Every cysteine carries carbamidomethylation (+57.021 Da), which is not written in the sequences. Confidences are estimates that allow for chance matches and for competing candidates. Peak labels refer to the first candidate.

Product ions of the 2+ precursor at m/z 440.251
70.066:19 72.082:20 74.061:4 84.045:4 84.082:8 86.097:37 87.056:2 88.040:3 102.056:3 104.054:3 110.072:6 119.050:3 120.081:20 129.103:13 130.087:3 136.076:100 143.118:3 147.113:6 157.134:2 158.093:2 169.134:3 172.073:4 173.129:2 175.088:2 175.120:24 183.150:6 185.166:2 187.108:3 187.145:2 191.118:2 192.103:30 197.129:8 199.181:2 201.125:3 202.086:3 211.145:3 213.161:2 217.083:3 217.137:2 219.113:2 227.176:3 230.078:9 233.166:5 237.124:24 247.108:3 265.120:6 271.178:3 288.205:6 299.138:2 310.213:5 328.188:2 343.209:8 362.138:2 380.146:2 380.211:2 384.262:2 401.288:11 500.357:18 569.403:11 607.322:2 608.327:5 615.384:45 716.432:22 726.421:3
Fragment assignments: y1 +R = 175.120, y2 +L = 288.205, y3 +L = 401.288, y4 +V = 500.357, y5 +D = 615.384, y6 +T = 716.432, b2 +YT = 265.120, b3 +D = 380.146, y1-NH3 = 158.093, y2-NH3 = 271.178, y3-NH3 = 384.262, b2-H2O = 247.108, b3-H2O = 362.138, a2 = 237.124, int VL-CO = 185.166, int LL-CO = 199.181, int VL = 213.161, int TD = 217.083, int LL = 227.176, int DVL = 328.188, imm V = 72.082, imm T = 74.061, imm L/I = 86.097, imm D = 88.040, imm Y = 136.076
Leading candidate: YTDVLLR [secure, 99%]
Matched intensity: 61%; Bond coverage: 6 of 6; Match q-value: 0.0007; Source protein: Cullin-1 (SMACR_07196, A0A8S8ZRM1); Protein positions: 425-431

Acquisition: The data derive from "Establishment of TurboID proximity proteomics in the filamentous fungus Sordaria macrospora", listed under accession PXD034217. Organism: Sordaria macrospora. Recorded for this sample: material: mycelium; medium: Sordaria Westergaard's medium with 50 nM biotin and 40 mg/L arginine; time: 4 days growth; treatment: biotin boost 10 µM, 30 min; extract: biotin affinity purification (Strep-Tactin). Digestion of the proteins employed trypsin. What were the spectra measured on? Q Exactive HF. Fragment m/z values are singly charged equivalents where a charge could be assigned, and as recorded otherwise.